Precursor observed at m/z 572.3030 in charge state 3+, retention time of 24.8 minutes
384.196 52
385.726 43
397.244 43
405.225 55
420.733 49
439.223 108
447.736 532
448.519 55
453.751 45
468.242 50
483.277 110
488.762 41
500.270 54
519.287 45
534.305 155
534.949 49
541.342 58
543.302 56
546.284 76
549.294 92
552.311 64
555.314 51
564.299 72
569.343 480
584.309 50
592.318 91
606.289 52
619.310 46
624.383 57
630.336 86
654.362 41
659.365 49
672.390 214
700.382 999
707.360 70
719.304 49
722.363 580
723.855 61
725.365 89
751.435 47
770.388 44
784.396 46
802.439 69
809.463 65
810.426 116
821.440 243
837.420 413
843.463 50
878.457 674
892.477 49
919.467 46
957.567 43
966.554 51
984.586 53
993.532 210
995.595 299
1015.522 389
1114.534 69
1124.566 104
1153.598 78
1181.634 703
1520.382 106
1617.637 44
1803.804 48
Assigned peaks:
| m/z | ion |
|---|---|
| 534.31 | y4 |
| 722.36 | y6 |
| 821.44 | y7 |
| 878.46 | y8 |
| 1015.52 | y9 |
| 569.34 | b5 |
| 700.38 | b6 |
| 447.74 | b8 2+ |
| 993.53 | b9 |
| 1124.57 | b10 |
| 552.31 | b5-NH3 |
| 439.22 | b8-NH3 2+ |
| 488.76 | b9-NH3 2+ |
| 672.39 | a6 |
Interpretation: IRIDAMHGVMGPYVR
Chance of being right: 0.99
Not ruled out: none close
Modified residues: none; Elemental formula: C75H123N23O19S2; Intensity explained: 53%; Bond coverage: 7 of 14; Protein match: Phosphoglucomutase-like protein 5 (PGM5, Q15124); Location: 225-239; Observed mass: 1713.887 Da; Order not fixed by the main ion series: I1-A5, P12-R15

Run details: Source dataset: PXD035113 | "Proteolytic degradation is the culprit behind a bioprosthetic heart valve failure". In terms of species, the sample is from Homo sapiens. Digestion: trypsin. Acquisition was done on maXis.